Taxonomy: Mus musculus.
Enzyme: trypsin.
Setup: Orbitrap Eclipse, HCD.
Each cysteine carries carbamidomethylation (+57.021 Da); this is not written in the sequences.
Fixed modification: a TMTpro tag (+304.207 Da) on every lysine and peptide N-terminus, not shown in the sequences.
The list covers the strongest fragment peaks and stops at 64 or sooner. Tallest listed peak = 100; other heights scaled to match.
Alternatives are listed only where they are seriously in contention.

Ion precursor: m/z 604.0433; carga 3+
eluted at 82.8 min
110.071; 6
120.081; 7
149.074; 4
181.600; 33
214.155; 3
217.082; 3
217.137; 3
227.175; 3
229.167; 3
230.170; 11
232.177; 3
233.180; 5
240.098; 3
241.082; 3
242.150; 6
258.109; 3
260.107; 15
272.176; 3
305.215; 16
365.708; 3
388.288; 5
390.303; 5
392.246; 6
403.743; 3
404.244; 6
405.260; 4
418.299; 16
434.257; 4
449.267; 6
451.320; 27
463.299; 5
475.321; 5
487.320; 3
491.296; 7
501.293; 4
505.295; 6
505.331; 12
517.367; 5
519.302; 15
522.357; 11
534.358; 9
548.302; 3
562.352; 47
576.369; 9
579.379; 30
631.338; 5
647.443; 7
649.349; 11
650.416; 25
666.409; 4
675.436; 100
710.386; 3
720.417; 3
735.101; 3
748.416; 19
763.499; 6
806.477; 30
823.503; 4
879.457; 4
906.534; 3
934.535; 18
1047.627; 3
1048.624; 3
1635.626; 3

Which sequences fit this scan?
{"SGLIMQLLAGAK": "99%"}

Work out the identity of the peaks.
y1 (451.320), y2 (522.357), y3 (579.379), y4 (650.416), y5 (763.499), b1 (392.246), b2 (449.267), b3 (562.352), b4 (675.436), b5 (806.477), b6 (934.535), b7 (1047.627), y2-NH3 (505.331), a3 (534.358), a4 (647.443), a6 (906.534), int. QL-CO (214.155), int. LI (227.175), int. QL (242.150), int. MQ (260.107), whole tag (305.215), b7 isotope (1048.624)

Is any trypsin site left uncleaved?
Zero missed sites.

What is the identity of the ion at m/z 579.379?
For m/z 579.379, the assignment is y3: the last 3 residues (GAK), charge 1+.